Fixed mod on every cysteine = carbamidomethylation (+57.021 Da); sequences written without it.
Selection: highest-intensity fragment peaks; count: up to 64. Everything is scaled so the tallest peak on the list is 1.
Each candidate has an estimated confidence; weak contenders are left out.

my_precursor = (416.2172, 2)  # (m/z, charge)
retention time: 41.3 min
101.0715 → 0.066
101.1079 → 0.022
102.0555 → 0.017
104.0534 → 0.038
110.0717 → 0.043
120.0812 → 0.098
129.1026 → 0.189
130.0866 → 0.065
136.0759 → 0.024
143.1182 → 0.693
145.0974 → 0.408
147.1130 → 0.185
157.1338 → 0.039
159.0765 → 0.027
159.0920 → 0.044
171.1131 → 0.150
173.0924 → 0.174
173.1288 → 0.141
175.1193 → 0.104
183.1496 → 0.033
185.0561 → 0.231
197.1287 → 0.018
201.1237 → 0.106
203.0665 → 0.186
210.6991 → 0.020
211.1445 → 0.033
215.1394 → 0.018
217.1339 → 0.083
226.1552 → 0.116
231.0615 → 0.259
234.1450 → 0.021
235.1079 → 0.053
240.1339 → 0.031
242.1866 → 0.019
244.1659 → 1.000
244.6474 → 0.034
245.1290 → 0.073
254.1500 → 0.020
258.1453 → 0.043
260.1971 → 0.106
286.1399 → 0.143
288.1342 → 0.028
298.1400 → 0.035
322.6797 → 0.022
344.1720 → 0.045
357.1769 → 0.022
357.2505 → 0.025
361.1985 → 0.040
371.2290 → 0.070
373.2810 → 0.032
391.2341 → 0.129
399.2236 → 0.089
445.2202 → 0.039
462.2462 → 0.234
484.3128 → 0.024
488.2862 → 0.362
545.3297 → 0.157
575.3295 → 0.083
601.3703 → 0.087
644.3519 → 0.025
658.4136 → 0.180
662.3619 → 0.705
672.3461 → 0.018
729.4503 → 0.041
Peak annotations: 147.11 -> y1, 244.17 -> y2, 391.23 -> y3, 488.29 -> y4, 244.65 -> y4^2, 601.37 -> y5, 231.06 -> b2, 129.10 -> y1-H2O, 130.09 -> y1-NH3, 226.16 -> y2-H2O, 203.07 -> a2, 101.11 -> immonium K, 120.08 -> immonium F
Best match: DDLPFPK (98%)
PTMs: none
Elemental formula: C39H58N8O12
Calculated monoisotopic mass: 830.4174 Da
Cleavages seen: 5 of 6
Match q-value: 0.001
From protein: Glutamate carboxypeptidase 2-like (LOC116309041, A0A6P8J6K6)
Position in protein: 150-156
Measured neutral mass: 830.420 Da
Termini: one end was not made by the enzyme

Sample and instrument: Sample from Actinia fragacea. Recorded for this sample: extract: SDT buffer protein extract, trypsin digest. The peptides result from digestion with trypsin. These are HCD spectra acquired on Q Exactive HF.